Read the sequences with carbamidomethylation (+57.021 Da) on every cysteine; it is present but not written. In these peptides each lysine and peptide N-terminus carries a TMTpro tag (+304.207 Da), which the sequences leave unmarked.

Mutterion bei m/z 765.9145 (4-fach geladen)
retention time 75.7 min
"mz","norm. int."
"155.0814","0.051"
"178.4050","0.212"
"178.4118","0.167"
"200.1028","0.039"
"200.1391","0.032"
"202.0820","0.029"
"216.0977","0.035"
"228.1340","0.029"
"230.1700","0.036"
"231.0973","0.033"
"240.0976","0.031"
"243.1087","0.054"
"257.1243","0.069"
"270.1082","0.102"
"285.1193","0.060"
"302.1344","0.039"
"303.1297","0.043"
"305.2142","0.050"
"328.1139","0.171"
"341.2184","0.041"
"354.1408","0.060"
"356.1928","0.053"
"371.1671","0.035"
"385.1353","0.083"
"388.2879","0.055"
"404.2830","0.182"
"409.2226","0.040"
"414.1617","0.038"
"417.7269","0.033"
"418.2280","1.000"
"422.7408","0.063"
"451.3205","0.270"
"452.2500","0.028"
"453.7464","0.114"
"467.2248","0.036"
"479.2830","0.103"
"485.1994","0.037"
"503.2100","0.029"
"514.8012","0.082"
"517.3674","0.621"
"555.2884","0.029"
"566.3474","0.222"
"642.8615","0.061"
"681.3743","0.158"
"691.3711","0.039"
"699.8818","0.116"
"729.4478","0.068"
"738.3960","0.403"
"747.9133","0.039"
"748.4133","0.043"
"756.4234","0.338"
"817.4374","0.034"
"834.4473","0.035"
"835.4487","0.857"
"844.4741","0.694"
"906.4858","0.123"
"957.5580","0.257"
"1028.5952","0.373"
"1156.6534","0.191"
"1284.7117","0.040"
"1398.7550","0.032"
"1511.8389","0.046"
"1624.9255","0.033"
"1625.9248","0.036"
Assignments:
* 451.3205 = y1
* 566.3474 = y2
* 681.3743 = y3
* 738.3960 = y4
* 835.4487 = y5
* 418.2280 = y5++
* 906.4858 = y6
* 453.7464 = y6++
* 404.2830 = b1
* 517.3674 = b2
* 729.4478 = b4
* 844.4741 = b5
* 957.5580 = b6
* 1028.5952 = b7
* 1156.6534 = b8
* 1284.7117 = b9
* 1398.7550 = b10
* 1511.8389 = b11
* 1624.9255 = b12
* 817.4374 = y5-H2O
* 409.2226 = y5-H2O++
* 155.0814 = internal-PG
* 200.1028 = internal-AQ
* 200.1391 = internal-NL-CO
* 202.0820 = internal-SN
* 216.0977 = internal-NT
* 228.1340 = internal-NL
* 231.0973 = internal-TE
* 243.1087 = internal-QN
* 257.1243 = internal-QQ
* 270.1082 = internal-PGD
* 285.1193 = internal-SNT-H2O
* 302.1344 = internal-TEA
* 303.1297 = internal-SNT
* 328.1139 = internal-PDD
* 341.2184 = internal-NLI
* 356.1928 = internal-QNL
* 371.1671 = internal-QQN
* 385.1353 = internal-PGDD
* 305.2142 = tag ion
* 1625.9248 = b12 M+1
Peptide call: VIPDDLAQQNLIVSNTEAPGDDK
Estimated confidence: 0.99
Elemental formula: C120[13C]14H220N30[15N]4O46
Theoretical neutral mass: 3059.6272 Da
Bonds covered: 17 of 22
Protein: Desmocollin-2 (DSC2, Q02487)
Organism: Homo sapiens
Order not shown by the fragments: P3-D4, V13-E17

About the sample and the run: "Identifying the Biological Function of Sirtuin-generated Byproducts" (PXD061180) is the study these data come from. Sample from Homo sapiens. Recorded for this sample: strain: HCT116; material: cell lysate; extract: soluble fraction after 48-58 °C heat gradient; multiplexed treatments: water control, O-acetyl-ADP-ribose, ADP-ribose, nicotinamide, NAD, AMP (1 mM each). Digestion was done with trypsin. Instrument: Orbitrap Fusion Lumos; fragmentation: HCD.